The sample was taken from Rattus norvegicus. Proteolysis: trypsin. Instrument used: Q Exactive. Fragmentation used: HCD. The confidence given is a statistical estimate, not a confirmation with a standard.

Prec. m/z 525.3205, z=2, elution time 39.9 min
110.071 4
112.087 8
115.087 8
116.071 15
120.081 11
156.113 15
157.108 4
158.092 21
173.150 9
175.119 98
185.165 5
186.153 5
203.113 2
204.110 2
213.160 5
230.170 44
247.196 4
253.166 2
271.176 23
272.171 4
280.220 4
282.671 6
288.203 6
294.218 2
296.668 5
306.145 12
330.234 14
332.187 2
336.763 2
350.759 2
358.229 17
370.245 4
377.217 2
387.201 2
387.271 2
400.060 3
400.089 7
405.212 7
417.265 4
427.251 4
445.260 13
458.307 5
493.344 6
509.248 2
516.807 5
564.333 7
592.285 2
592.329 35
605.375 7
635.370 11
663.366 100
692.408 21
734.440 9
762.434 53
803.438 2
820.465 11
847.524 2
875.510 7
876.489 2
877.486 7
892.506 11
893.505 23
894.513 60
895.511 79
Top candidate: [+229.1629]-QSFAVLR (very high)
Mods: a TMT 6/10/11-plex tag on the N-terminus; Matched intensity: 65%; Bonds covered: 6 of 6; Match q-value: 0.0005; Protein match: Protein phosphatase Slingshot homolog 3 (Ssh3, Q5XIS1); Protein's organism: Rattus norvegicus; Neutral mass: 1048.626 Da
Interpreted peaks: 175.119 = y1; 288.203 = y2; 387.271 = y3; 458.307 = y4; 605.375 = y5; 692.408 = y6; 358.229 = b1; 445.260 = b2; 592.329 = b3; 663.366 = b4; 762.434 = b5; 875.510 = b6; 157.108 = y1-H2O; 158.092 = y1-NH3; 271.176 = y2-NH3; 370.245 = y3-NH3; 427.251 = b2-H2O; 330.234 = a1; 417.265 = a2; 564.333 = a3; 635.370 = a4; 734.440 = a5; 847.524 = a6; 516.807 = precursor-NH3++; 185.165 = internal VL-CO; 213.160 = internal VL; 306.145 = internal SFA; 405.212 = internal SFAV; 112.087 = R-NH3 immonium; 120.081 = F immonium; 230.170 = whole tag